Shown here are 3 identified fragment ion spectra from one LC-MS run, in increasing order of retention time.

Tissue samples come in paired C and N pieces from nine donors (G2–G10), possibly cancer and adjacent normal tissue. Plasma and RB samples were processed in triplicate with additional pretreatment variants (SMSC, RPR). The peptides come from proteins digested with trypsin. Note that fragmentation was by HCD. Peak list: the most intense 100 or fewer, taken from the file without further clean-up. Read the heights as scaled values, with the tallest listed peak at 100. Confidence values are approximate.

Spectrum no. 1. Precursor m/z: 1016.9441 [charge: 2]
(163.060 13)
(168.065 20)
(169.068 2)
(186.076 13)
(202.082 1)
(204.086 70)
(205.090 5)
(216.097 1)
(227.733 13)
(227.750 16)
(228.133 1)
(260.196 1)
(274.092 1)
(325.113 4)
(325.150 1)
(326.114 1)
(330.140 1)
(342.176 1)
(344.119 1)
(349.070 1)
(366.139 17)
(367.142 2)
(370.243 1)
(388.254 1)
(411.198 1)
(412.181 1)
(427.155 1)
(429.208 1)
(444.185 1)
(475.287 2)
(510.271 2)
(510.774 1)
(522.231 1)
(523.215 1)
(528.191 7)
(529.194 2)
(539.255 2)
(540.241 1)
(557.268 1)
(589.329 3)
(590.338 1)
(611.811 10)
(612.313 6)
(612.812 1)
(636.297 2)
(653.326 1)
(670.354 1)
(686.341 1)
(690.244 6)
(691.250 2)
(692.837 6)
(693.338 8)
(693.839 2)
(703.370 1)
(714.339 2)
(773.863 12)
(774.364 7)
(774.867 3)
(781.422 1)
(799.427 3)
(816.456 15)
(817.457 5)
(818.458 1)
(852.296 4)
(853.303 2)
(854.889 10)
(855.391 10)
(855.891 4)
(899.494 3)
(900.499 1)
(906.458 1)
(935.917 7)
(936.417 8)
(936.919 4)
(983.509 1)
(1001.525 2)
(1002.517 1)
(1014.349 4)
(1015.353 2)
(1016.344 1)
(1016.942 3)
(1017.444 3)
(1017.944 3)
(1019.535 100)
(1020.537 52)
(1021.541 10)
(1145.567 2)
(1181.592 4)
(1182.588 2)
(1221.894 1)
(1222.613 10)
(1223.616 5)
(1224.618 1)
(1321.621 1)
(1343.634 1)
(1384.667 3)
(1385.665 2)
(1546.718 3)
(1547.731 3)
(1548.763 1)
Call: LN(+1216.42)NSQIK (90%)
Fragment ions: 168.065 is ox HexNAc-2H2O; 169.068 is ox HexNAc-2H2O M+1; 186.076 is ox HexNAc-H2O; 202.082 is internal-NS; 204.086 is ox HexNAc; 205.090 is ox HexNAc M+1; 216.097 is internal-SQ; 228.133 is b2; 260.196 is y2; 330.140 is internal-NSQ; 366.139 is ox HexHexNAc; 367.142 is ox HexHexNAc M+1; 370.243 is y3-18; 388.254 is y3; 444.185 is internal-NNSQ; 475.287 is y4; 510.271 is Y1^2; 510.774 is Y1^2 M+1; 528.191 is ox Hex2HexNAc; 529.194 is ox Hex2HexNAc M+1; 539.255 is b5-18; 540.241 is b5-17; 557.268 is b5; 589.329 is y5; 590.338 is y5 M+1; 611.811 is Y2^2; 612.313 is Y2^2 M+1; 612.812 is Y2^2 M+2; 653.326 is b6-17; 686.341 is y6-17; 692.837 is Y3^2; 693.338 is Y3^2 M+1; 693.839 is Y3^2 M+2; 773.863 is Y4^2; 774.364 is Y4^2 M+1; 774.867 is Y4^2 M+2; 816.456 is Y0; 817.457 is Y0 M+1; 818.458 is Y0 M+2; 854.889 is Y5^2; 855.391 is Y5^2 M+1; 855.891 is Y5^2 M+2; 1016.942 is parent^2; 1017.444 is parent^2 M+1; 1017.944 is parent^2 M+2; 1019.535 is Y1; 1020.537 is Y1 M+1; 1021.541 is Y1 M+2; 1222.613 is Y2; 1223.616 is Y2 M+1; 1224.618 is Y2 M+2; 1384.667 is Y3; 1385.665 is Y3 M+1; 1546.718 is Y4; 1547.731 is Y4 M+1

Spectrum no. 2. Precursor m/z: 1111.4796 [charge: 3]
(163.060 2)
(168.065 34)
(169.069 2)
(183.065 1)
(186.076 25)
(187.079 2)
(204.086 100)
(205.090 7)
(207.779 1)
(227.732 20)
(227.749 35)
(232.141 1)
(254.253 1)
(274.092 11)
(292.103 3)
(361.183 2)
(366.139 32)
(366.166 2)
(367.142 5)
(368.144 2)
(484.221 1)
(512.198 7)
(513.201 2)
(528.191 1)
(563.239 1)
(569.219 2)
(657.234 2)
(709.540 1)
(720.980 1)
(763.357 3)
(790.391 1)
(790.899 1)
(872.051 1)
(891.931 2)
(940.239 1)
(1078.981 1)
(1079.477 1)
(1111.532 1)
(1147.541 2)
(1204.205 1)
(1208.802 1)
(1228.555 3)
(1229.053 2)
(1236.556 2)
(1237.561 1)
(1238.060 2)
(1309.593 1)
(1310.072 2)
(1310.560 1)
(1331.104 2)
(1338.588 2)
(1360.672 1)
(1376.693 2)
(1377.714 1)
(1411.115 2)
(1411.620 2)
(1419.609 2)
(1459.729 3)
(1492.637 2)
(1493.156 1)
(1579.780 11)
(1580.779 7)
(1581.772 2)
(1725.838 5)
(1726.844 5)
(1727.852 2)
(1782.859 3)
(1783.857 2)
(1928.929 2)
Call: VSLTNVSISDEGR with an N-glycan of about 1956 Da, composition not settled (90%)
Fragment ions: 168.065 is ox HexNAc-2H2O; 169.069 is ox HexNAc-2H2O M+1; 186.076 is ox HexNAc-H2O; 187.079 is ox HexNAc-H2O M+1; 204.086 is ox HexNAc; 205.090 is ox HexNAc M+1; 232.141 is y2; 361.183 is y3; 366.139 is ox HexHexNAc; 367.142 is ox HexHexNAc M+1; 368.144 is ox HexHexNAc M+2; 512.198 is ox HexHexNAcFuc; 513.201 is ox HexHexNAcFuc M+1; 528.191 is ox Hex2HexNAc; 563.239 is y5; 763.357 is y7; 790.391 is Y1^2; 790.899 is Y1^2 M+1; 891.931 is Y2^2; 1376.693 is Y0; 1579.780 is Y1; 1580.779 is Y1 M+1; 1581.772 is Y1 M+2; 1725.838 is Y1+Fuc; 1726.844 is Y1+Fuc M+1; 1727.852 is Y1+Fuc M+2; 1782.859 is Y2; 1783.857 is Y2 M+1; 1928.929 is Y2+Fuc

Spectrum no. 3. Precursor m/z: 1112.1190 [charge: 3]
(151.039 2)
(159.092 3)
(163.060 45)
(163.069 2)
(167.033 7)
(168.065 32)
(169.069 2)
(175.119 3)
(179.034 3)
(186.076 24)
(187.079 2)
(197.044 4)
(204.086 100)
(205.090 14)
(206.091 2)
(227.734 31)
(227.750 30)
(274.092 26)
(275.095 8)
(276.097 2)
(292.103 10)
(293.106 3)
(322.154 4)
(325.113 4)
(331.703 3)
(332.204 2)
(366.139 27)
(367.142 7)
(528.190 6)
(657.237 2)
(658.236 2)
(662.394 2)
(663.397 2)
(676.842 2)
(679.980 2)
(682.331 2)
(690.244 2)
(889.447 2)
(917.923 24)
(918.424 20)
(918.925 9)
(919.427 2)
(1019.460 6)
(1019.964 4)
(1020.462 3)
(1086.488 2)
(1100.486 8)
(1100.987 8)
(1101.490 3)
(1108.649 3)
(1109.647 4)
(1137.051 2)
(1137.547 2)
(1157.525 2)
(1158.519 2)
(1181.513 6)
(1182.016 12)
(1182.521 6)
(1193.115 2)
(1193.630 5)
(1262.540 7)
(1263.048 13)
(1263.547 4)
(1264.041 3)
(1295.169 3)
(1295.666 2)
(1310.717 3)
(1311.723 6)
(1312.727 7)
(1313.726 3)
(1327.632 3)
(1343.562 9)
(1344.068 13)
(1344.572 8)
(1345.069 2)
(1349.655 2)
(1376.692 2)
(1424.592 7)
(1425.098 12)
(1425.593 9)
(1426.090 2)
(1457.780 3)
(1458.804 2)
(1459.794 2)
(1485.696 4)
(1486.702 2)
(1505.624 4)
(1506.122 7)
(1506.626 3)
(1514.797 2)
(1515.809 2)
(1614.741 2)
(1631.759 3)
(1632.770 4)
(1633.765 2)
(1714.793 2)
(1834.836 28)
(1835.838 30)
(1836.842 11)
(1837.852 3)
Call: WYSAGLASNSSWFR, glycosylated (about 1703 Da of glycan, composition uncertain) (90%)
Fragment ions: 159.092 is imm. W; 168.065 is ox HexNAc-2H2O; 169.069 is ox HexNAc-2H2O M+1; 175.119 is y1; 186.076 is ox HexNAc-H2O; 187.079 is ox HexNAc-H2O M+1; 204.086 is ox HexNAc; 205.090 is ox HexNAc M+1; 206.091 is ox HexNAc M+2; 322.154 is a2; 366.139 is ox HexHexNAc; 367.142 is ox HexHexNAc M+1; 528.190 is ox Hex2HexNAc; 679.980 is Y2^3; 682.331 is y5; 917.923 is Y1^2; 918.424 is Y1^2 M+1; 918.925 is Y1^2 M+2; 919.427 is Y1^2 M+3; 1019.460 is b10-18; 1020.462 is b10-18 M+1; 1100.486 is Y3^2; 1100.987 is Y3^2 M+1; 1101.490 is Y3^2 M+2; 1181.513 is Y4^2; 1182.016 is Y4^2 M+1; 1182.521 is Y4^2 M+2; 1262.540 is Y5^2; 1263.048 is Y5^2 M+1; 1263.547 is Y5^2 M+2; 1264.041 is Y5^2 M+3; 1631.759 is Y0; 1632.770 is Y0 M+1; 1633.765 is Y0 M+2; 1834.836 is Y1; 1835.838 is Y1 M+1; 1836.842 is Y1 M+2; 1837.852 is Y1 M+3